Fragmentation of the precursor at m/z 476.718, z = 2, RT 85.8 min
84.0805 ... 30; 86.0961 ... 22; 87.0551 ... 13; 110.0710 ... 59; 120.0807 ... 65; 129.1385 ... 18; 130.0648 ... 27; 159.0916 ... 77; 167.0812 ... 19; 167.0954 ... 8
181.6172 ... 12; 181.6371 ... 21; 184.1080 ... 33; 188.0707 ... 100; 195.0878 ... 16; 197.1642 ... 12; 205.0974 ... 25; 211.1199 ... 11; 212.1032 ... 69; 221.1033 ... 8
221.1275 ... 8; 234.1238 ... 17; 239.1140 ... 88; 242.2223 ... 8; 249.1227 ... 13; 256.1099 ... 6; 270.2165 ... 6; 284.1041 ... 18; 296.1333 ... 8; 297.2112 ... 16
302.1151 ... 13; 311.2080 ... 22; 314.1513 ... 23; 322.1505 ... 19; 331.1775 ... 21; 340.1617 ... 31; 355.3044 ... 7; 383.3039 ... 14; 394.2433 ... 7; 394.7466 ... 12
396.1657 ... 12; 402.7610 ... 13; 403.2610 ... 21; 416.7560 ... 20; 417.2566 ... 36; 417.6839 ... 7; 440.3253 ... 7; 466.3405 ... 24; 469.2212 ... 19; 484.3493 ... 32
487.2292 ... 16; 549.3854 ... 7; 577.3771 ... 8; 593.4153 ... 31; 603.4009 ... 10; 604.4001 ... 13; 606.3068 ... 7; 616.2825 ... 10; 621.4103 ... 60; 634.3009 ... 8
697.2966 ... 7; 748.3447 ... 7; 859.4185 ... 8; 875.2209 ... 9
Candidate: THTFFNW
Assignment confidence: very likely
Not ruled out: n/a
Matched intensity: 35%; Cleavages seen: 5 of 6; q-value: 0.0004; Protein match: Pentatricopeptide repeat-containing protein At5g46580, chloroplastic (At5g46580, Q9LS25); Species: Arabidopsis thaliana; Precursor neutral mass: 951.421 Da; Specificity: one end was not made by the enzyme
What each peak is:
y1 205.0974
b2 239.1140
b3 340.1617
b4 487.2292
b5 634.3009
b6 748.3447
y2-17 302.1151
y5-17 697.2966
y6-17(2+) 417.6839
b2-18 221.1033
b3-18 322.1505
b4-18 469.2212
b5-18 616.2825
a2 211.1199
a5 606.3068
N immonium 87.0551
H immonium 110.0710
F immonium 120.0807
W immonium 159.0916

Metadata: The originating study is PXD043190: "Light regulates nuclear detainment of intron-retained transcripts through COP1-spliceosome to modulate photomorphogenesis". Source species: Arabidopsis thaliana. Experimental condition: genotype: DCS2 overexpression (YFP tag); treatment: immunoprecipitation bait DCS2 (YFP tag). Proteolysis: trypsin. Recorded with HCD fragmentation (instrument: Orbitrap Fusion).